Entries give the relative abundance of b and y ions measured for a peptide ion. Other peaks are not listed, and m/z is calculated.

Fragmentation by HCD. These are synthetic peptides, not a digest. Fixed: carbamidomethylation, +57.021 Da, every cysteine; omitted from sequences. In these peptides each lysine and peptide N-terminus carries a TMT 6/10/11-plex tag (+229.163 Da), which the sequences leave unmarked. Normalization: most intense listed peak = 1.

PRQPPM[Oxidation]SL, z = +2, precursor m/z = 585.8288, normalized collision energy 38
132.102 (0.271) <y1>
219.134 (0.646) <y2>
354.721 (1.000) <b4++>
403.248 (1.000) <b5++>
463.222 (0.250) <y4>
476.765 (0.854) <b6++>
483.324 (0.667) <b2>
520.281 (0.333) <b7++>
560.275 (0.729) <y5>
611.383 (0.792) <b3>
708.435 (0.104) <b4>
952.524 (0.583) <b6>

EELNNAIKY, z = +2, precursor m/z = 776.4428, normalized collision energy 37
359.213 (0.450) <b1>
488.255 (0.880) <b2>
539.339 (0.750) <y2>
601.339 (0.340) <b3>
652.423 (0.300) <y3>
685.906 (0.280) <b8++>
715.382 (0.530) <b4>
723.460 (0.300) <y4>
829.425 (0.860) <b5>
837.503 (0.170) <y5>
900.462 (1.000) <b6>
951.546 (0.200) <y6>
1013.547 (0.460) <b7>
1064.630 (0.160) <y7>
1193.673 (0.100) <y8>

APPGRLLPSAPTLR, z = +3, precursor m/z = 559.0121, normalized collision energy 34
175.119 (0.965) <y1>
288.203 (0.069) <y2>
301.207 (0.896) <b1>
354.721 (0.689) <b5++>
371.216 (0.276) <y7++>
389.251 (0.069) <y3>
411.263 (0.138) <b6++>
467.805 (0.241) <b7++>
486.303 (0.138) <y4>
552.334 (0.138) <b4>
557.341 (0.103) <y5>
559.848 (0.621) <b9++>
595.366 (0.586) <b10++>
639.388 (0.069) <y12++>
644.373 (0.172) <y6>
687.914 (0.862) <y13++>
694.417 (0.517) <b12++>
741.425 (1.000) <y7>
750.959 (0.241) <b13++>
854.509 (0.138) <y8>
967.594 (0.138) <y9>

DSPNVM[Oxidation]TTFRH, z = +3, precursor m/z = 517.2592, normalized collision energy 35
156.077 (0.210) <y1>
280.651 (0.030) <y4++>
312.178 (0.050) <y2>
331.174 (0.040) <y5++>
345.197 (0.110) <b1>
404.692 (0.070) <y6++>
432.229 (0.570) <b2>
454.226 (0.030) <y7++>
459.246 (0.130) <y3>
529.282 (0.020) <b3>
560.294 (0.230) <y4>
643.325 (1.000) <b4>
661.342 (0.430) <y5>
697.850 (0.020) <b10++>
742.393 (0.210) <b5>
808.377 (0.130) <y6>
889.429 (0.010) <b6>
907.445 (0.020) <y7>

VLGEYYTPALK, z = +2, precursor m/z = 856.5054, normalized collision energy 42
329.239 (1.000) <b1>
376.276 (0.830) <y1>
442.323 (0.350) <b2>
489.360 (0.440) <y2>
499.344 (0.310) <b3>
560.397 (0.090) <y3>
628.387 (0.720) <b4>
657.450 (0.940) <y4>
758.497 (0.200) <y5>
791.450 (0.470) <b5>
921.561 (0.070) <y6>
954.513 (0.260) <b6>
1055.561 (0.140) <b7>
1084.624 (0.040) <y7>
1270.688 (0.040) <y9>

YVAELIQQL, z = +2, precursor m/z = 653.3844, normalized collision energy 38
132.102 (0.060) <y1>
260.160 (0.080) <y2>
388.219 (0.010) <y3>
393.234 (0.160) <b1>
492.302 (0.170) <b2>
563.339 (0.190) <b3>
692.382 (1.000) <b4>
805.466 (0.810) <b5>
918.550 (0.180) <b6>
1046.608 (0.030) <b7>

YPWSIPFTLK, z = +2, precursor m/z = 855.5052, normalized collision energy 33
376.276 (0.190) <y1>
393.234 (0.910) <b1>
417.768 (0.010) <y5++>
489.360 (0.080) <y2>
490.286 (0.040) <b2>
590.407 (0.080) <y3>
659.392 (0.100) <y9++>
676.366 (0.060) <b3>
737.476 (0.030) <y4>
763.398 (0.240) <b4>
834.529 (1.000) <y5>
876.482 (0.330) <b5>
947.613 (0.080) <y6>
1034.645 (0.100) <y7>
1120.603 (0.010) <b7>
1220.724 (0.020) <y8>
1221.651 (0.020) <b8>
1317.777 (0.310) <y9>
1334.735 (0.010) <b9>

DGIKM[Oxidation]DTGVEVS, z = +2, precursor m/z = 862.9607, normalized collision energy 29
106.050 (0.043) <y1>
205.118 (0.072) <y2>
334.161 (0.014) <y3>
345.197 (0.580) <b1>
402.219 (0.087) <b2>
515.303 (0.130) <b3>
567.815 (0.739) <b6++>
591.298 (0.029) <y6>
618.339 (0.116) <b7++>
646.850 (0.232) <b8++>
696.384 (0.391) <b9++>
760.905 (1.000) <b10++>
810.439 (0.478) <b11++>
872.561 (0.043) <b4>
1134.623 (0.029) <b6>
1210.619 (0.014) <y9>
1380.724 (0.043) <y11>

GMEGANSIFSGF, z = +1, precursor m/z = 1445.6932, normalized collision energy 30
287.192 (0.070) <b1>
418.232 (0.200) <b2>
547.275 (0.420) <b3>
604.296 (0.180) <b4>
675.333 (0.330) <b5>
789.376 (0.520) <b6>
876.408 (1.000) <b7>
989.492 (0.610) <b8>
1136.561 (0.460) <b9>
1223.593 (0.170) <b10>
1280.614 (0.070) <b11>

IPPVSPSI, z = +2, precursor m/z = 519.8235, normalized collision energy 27
132.102 (0.030) <y1>
219.134 (0.090) <y2>
316.187 (0.830) <y3>
343.254 (0.230) <b1>
403.219 (0.160) <y4>
440.307 (0.010) <b2>
502.287 (0.090) <y5>
636.428 (0.320) <b4>
696.393 (0.030) <y7>
723.460 (1.000) <b5>
907.545 (0.050) <b7>